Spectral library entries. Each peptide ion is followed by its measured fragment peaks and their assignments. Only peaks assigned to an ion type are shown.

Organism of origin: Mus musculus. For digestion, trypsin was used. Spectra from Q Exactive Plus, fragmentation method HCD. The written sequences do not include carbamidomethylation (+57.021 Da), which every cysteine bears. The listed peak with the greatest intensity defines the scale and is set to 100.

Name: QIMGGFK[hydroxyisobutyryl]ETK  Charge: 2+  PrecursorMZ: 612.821
104.053 23 "imm(M)"
120.081 10 "imm(F)"
129.103 23 "y1-H2O"
130.086 10 "y1-NH3"
147.113 22 "y1"
214.156 100 "a2"
224.140 27 "b2-H2O"
225.124 5 "b2-NH3"
230.151 6 "y2-H2O"
242.151 17 "b2"
246.091 5 "int MGG"
248.162 30 "y2"
326.172 5 "int K[hydroxyisobutyryl]E-H2O"
344.182 11 "int K[hydroxyisobutyryl]E"
355.178 5 "b3-H2O"
356.162 10 "b3-NH3"
359.192 21 "y3-H2O"
362.209 4 "int FK[hydroxyisobutyryl]"
377.205 17 "y3"
393.160 4 "int MGGF"
413.189 5 "b4-NH3"
419.233 6 "int GFK[hydroxyisobutyryl]"
470.211 7 "b5-NH3"
476.249 11 "int GGFK[hydroxyisobutyryl]"
573.326 6 "y4-H2O"
591.337 28 "y4"
603.816 20 "precursor-H2O²⁺"
616.290 8 "b6-H2O"
634.305 7 "b6"
738.407 14 "y5"
795.425 24 "y6"
830.432 7 "b7-H2O"
834.436 7 "y7-H2O"
852.449 88 "y7"
959.468 6 "b8-H2O"
965.473 9 "y8-H2O"
983.490 85 "y8"
How sure: strong

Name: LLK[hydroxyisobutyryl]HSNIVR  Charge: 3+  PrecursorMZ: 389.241
110.072 67 "imm(H)"
112.087 3 "imm(R-NH3)"
158.093 7 "y1-NH3"
175.119 45 "y1"
197.104 3 "int HS-CO"
199.181 21 "a2"
200.140 3 "int NI-CO"
202.083 13 "int SN"
225.099 11 "int HS"
228.136 3 "int NI"
257.161 12 "y2-NH3"
274.188 15 "y2"
300.231 2 "int LK[hydroxyisobutyryl]-CO"
315.167 10 "int SNI"
321.133 3 "int HSN-H2O"
324.203 7 "int K[hydroxyisobutyryl]H-CO"
328.223 3 "int LK[hydroxyisobutyryl]"
339.142 6 "int HSN"
352.199 18 "int K[hydroxyisobutyryl]H"
354.202 22 "y6-H2O²⁺"
363.207 42 "y6²⁺"
387.273 11 "y3"
461.269 9 "y7-H2O²⁺"
465.285 5 "int LK[hydroxyisobutyryl]H"
470.273 11 "y7²⁺"
484.290 8 "y4-NH3"
501.316 24 "y4"
570.338 5 "y5-H2O"
588.348 100 "y5"
707.398 8 "y6-H2O"
708.385 12 "y6-NH3"
725.408 88 "y6"
939.544 6 "y7"
How sure: strong